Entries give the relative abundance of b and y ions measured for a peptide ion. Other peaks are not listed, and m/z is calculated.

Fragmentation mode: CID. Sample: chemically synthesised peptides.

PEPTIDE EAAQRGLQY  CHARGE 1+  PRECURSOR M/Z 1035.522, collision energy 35
moz=310.140; h=0.010; label=y2,
moz=400.183; h=0.010; label=b4,
moz=556.284; h=0.240; label=b5,
moz=613.305; h=0.040; label=b6,
moz=636.346; h=0.080; label=y5,
moz=726.389; h=0.100; label=b7,
moz=764.405; h=0.040; label=y6,
moz=835.442; h=0.080; label=y7,
moz=854.448; h=0.600; label=b8,
moz=906.479; h=1.000; label=y8

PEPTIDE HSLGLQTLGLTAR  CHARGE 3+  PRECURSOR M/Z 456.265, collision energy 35
moz=175.119; h=0.013; label=y1,
moz=246.156; h=0.066; label=y2,
moz=315.700; h=0.053; label=y6^2,
moz=318.677; h=0.053; label=b6^2,
moz=338.182; h=0.026; label=b3,
moz=347.204; h=0.118; label=y3,
moz=366.224; h=0.039; label=y7^2,
moz=369.201; h=0.158; label=b7^2,
moz=425.743; h=0.829; label=b8^2,
moz=430.253; h=0.039; label=y8^2,
moz=460.288; h=0.013; label=y4,
moz=508.288; h=0.039; label=b5,
moz=510.795; h=0.105; label=b10^2,
moz=517.309; h=1.000; label=y5,
moz=561.319; h=0.171; label=b11^2,
moz=630.393; h=0.039; label=y6,
moz=636.346; h=0.039; label=b6,
moz=731.441; h=0.039; label=y7,
moz=737.394; h=0.092; label=b7,
moz=907.500; h=0.013; label=b9

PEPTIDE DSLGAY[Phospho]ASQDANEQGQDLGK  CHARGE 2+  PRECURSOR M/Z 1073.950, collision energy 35
moz=317.218; h=0.040; label=y3,
moz=373.172; h=0.020; label=b4,
moz=432.245; h=0.170; label=y4,
moz=444.209; h=0.020; label=b5,
moz=530.257; h=0.020; label=y10^2,
moz=560.304; h=0.070; label=y5,
moz=587.770; h=0.020; label=y11^2,
moz=617.325; h=0.650; label=y6,
moz=651.800; h=0.050; label=y12^2,
moz=687.239; h=0.220; label=b6,
moz=695.316; h=0.050; label=y13^2,
moz=730.834; h=0.060; label=y14^2,
moz=745.384; h=0.230; label=y7,
moz=758.276; h=0.350; label=b7,
moz=845.308; h=0.110; label=b8,
moz=852.349; h=0.070; label=y15^2,
moz=874.427; h=0.410; label=y8,
moz=887.868; h=0.100; label=y16^2,
moz=916.378; h=0.460; label=y17^2,
moz=973.366; h=0.540; label=b9,
moz=988.469; h=0.680; label=y9,
moz=1016.436; h=0.280; label=y19^2,
moz=1059.506; h=0.480; label=y10,
moz=1088.393; h=0.140; label=b10,
moz=1159.430; h=0.260; label=b11,
moz=1174.533; h=1.000; label=y11,
moz=1273.473; h=0.290; label=b12,
moz=1302.592; h=0.230; label=y12,
moz=1389.624; h=0.870; label=y13,
moz=1402.516; h=0.300; label=b13,
moz=1460.661; h=0.610; label=y14,
moz=1530.574; h=0.280; label=b14,
moz=1587.596; h=0.020; label=b15,
moz=1703.691; h=0.180; label=y15,
moz=1715.654; h=0.160; label=b16,
moz=1774.728; h=0.040; label=y16,
moz=1830.681; h=0.170; label=b17,
moz=1831.749; h=0.110; label=y17,
moz=1943.766; h=0.260; label=b18,
moz=1944.833; h=0.100; label=y18

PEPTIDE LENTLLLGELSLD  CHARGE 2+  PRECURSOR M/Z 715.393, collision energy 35
moz=247.129; h=0.040; label=y2,
moz=334.161; h=0.030; label=y3,
moz=447.245; h=0.110; label=y4,
moz=458.225; h=0.010; label=b4,
moz=571.309; h=0.170; label=b5,
moz=576.288; h=0.060; label=y5,
moz=633.309; h=1.000; label=y6,
moz=684.393; h=0.430; label=b6,
moz=746.393; h=0.520; label=y7,
moz=797.477; h=0.600; label=b7,
moz=854.498; h=0.030; label=b8,
moz=859.477; h=0.350; label=y8,
moz=972.561; h=0.050; label=y9,
moz=983.541; h=0.170; label=b9,
moz=1073.609; h=0.010; label=y10,
moz=1096.625; h=0.120; label=b10,
moz=1183.657; h=0.040; label=b11

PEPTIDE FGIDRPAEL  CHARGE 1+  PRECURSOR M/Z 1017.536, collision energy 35
moz=318.181; h=0.020; label=b3,
moz=429.234; h=0.100; label=y4,
moz=433.208; h=0.070; label=b4,
moz=585.336; h=1.000; label=y5,
moz=589.309; h=0.590; label=b5,
moz=700.362; h=0.040; label=y6,
moz=757.399; h=0.100; label=b7,
moz=813.446; h=0.030; label=y7,
moz=870.468; h=0.040; label=y8,
moz=886.442; h=0.720; label=b8

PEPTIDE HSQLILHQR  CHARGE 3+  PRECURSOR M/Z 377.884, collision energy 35
moz=175.119; h=0.116; label=y1,
moz=220.622; h=0.395; label=y3^2,
moz=225.098; h=0.070; label=b2,
moz=233.624; h=0.047; label=b4^2,
moz=277.164; h=0.302; label=y4^2,
moz=290.166; h=0.093; label=b5^2,
moz=303.178; h=0.349; label=y2,
moz=333.706; h=0.070; label=y5^2,
moz=346.708; h=0.047; label=b6^2,
moz=353.157; h=0.116; label=b3,
moz=390.248; h=0.023; label=y6^2,
moz=415.238; h=0.140; label=b7^2,
moz=440.236; h=1.000; label=y3,
moz=454.277; h=0.047; label=y7^2,
moz=466.241; h=0.768; label=b4,
moz=479.267; h=0.093; label=b8^2,
moz=497.793; h=0.419; label=y8^2,
moz=553.320; h=0.814; label=y4,
moz=579.325; h=0.395; label=b5,
moz=666.405; h=0.070; label=y5,
moz=692.409; h=0.116; label=b6,
moz=779.489; h=0.023; label=y6